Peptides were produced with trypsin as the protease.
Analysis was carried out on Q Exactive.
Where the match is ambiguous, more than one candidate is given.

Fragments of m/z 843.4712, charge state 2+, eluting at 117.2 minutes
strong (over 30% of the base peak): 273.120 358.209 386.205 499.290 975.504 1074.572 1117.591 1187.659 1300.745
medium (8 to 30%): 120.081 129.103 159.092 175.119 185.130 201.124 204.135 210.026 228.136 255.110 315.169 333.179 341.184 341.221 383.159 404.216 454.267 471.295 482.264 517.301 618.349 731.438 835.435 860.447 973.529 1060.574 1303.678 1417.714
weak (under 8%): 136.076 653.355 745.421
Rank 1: ASNLIIVDELTLAEGK, probability 0.99
Modifications: none; Precursor mass error: +1.9 ppm; Backbone bonds with an ion: 11 of 15; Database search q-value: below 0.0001; Order not shown by the fragments: A1-N3, D8-E9, G15-K16
Fragment matches:
y1-H2O: 129.103
internal LA: 185.130
y2: 204.135
internal NL: 228.136
b3-H2O: 255.110
b3: 273.120
y3-H2O: 315.169
y3: 333.179
internal NLI: 341.221
a4: 358.209
b4: 386.205
y4: 404.216
a5: 471.295
b5-NH3: 482.264
b5: 499.290
y5: 517.301
y6: 618.349
y7: 731.438
y9: 975.504
y10: 1074.572
y11: 1187.659
y12: 1300.745
Probably co-isolated: IGVNWGSLDQDLLTR (2+, m/z 843.94): y1 175.119, y6 745.421, y7 860.447, y9 1060.574, y10 1117.591, y11 1303.678, y12 1417.714